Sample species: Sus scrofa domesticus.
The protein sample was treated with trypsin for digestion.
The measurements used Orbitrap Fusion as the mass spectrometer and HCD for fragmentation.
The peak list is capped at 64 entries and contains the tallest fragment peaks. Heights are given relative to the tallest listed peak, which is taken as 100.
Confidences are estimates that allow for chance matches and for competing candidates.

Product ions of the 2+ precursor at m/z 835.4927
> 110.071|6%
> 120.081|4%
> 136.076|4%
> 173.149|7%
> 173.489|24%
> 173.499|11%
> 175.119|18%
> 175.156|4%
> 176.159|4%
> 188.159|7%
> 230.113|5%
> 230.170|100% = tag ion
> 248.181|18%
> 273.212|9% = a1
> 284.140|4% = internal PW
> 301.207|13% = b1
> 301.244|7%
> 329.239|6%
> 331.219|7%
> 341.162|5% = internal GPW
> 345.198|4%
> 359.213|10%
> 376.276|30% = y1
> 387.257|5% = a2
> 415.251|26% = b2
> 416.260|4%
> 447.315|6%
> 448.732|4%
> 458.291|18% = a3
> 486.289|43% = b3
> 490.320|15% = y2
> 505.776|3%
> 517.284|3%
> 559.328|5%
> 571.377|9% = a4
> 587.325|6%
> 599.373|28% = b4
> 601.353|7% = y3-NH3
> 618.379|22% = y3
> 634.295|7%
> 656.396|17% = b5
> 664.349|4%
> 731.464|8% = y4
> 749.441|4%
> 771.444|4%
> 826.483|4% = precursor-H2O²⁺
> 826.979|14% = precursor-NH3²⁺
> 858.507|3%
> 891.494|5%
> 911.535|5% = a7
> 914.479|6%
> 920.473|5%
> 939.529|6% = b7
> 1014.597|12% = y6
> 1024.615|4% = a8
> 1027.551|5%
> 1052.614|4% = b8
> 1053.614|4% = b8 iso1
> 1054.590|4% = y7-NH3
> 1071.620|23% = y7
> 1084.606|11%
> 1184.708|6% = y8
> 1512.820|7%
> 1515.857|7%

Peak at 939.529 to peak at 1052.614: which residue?
Observed difference: 113.085. Matching residue: leucine or isoleucine (L/I). Residue mass: 113.084.

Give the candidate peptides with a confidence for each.
(+229.16)-ANAIGPWIQNK(+229.16), probability 0.99

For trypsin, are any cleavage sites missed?
Missed sites: 0.

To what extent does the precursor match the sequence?
The calculated m/z equals 835.4931; accordingly, the error equals -0.5 ppm.

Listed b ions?
b1, b2, b3, b4, b5, b7 and b8.

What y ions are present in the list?
y1, y2, y3, y4, y6, y7 and y8.